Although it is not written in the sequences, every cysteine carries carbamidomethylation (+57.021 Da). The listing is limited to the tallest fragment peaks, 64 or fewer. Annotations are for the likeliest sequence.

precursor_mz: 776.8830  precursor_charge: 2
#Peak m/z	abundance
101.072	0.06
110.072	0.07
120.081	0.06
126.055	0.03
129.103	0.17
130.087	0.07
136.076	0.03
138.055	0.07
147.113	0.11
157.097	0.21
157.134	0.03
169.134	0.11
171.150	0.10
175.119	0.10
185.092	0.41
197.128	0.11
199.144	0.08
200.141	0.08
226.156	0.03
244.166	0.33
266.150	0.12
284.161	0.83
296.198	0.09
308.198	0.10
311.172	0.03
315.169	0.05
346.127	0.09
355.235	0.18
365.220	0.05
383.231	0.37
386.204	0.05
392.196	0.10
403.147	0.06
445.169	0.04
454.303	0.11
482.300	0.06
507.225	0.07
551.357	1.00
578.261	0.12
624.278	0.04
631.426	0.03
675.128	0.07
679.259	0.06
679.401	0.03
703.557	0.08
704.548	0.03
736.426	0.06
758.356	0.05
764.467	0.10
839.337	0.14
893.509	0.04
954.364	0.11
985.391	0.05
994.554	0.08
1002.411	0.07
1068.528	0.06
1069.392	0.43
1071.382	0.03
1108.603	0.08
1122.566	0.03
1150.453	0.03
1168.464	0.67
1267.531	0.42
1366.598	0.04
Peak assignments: 147.113 (y1 +K) | 244.166 (y2 +P) | 454.303 (y4 +PL) | 551.357 (y5 +P) | 764.467 (y7 +NV) | 893.509 (y8 +E) | 994.554 (y9 +T) | 1108.603 (y10 +N) | 445.169 (b5) | 1002.411 (b10) | 129.103 (y1-18) | 130.087 (y1-17) | 226.156 (y2-18) | 985.391 (b10-17) | 308.198 (int. PPL) | 311.172 (int. NVP)
Proposed peptide: SGGNENTENVPPLPK
Certainty: confident, 99%
Next best: none
Theoretical neutral mass: 1551.7529 Da
Backbone bonds with an ion: 8 of 14
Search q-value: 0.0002
Neutral mass: 1551.751 Da
Order not shown by the fragments: S1-E5, N9-V10, P12-L13

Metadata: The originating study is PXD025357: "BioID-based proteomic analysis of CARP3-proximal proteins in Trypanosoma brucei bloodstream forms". The sample originates from Trypanosoma brucei. Experimental condition: material: cells; time: bloodstream form. For digestion, trypsin was used. Spectra were acquired on Q Exactive. Charge deconvolution was applied to those fragments whose charge was readable.